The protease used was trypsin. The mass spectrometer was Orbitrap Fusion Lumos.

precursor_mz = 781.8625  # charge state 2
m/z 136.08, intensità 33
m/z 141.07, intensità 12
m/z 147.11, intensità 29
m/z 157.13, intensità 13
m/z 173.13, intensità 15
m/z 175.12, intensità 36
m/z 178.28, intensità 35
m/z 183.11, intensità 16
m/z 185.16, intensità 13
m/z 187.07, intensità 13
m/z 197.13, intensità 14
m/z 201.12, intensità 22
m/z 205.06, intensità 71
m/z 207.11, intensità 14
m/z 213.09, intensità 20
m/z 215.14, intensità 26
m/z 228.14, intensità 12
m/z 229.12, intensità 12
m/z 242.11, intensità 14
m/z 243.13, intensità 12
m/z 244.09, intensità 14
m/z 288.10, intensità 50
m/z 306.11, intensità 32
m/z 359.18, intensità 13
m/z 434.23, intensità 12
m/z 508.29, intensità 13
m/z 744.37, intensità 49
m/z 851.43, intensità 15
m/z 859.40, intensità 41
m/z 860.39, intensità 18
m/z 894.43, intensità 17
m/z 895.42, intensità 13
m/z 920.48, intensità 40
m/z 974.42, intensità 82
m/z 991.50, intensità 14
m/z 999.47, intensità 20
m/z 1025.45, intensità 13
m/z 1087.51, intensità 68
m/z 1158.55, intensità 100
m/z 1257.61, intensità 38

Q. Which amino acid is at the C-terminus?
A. R (arginine).

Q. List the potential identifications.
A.
#1 M(+15.99)GTVAIDDFYTGTR, very strong, 99%

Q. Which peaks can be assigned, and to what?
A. 1158.55 y10 | 974.42 y8 | 205.06 b2 | 1087.51 y9 | 288.10 b3-H2O | 744.37 y6 | 859.40 y7 | 1257.61 y11 | 175.12 y1 | 136.08 immonium Y | 306.11 b3 | 201.12 int. TV | 183.11 int. TV-H2O | 173.13 int. TV-CO | 242.11 b3-CH4SO | 141.07 b2-CH4SO | 229.12 int. ID | 434.23 y4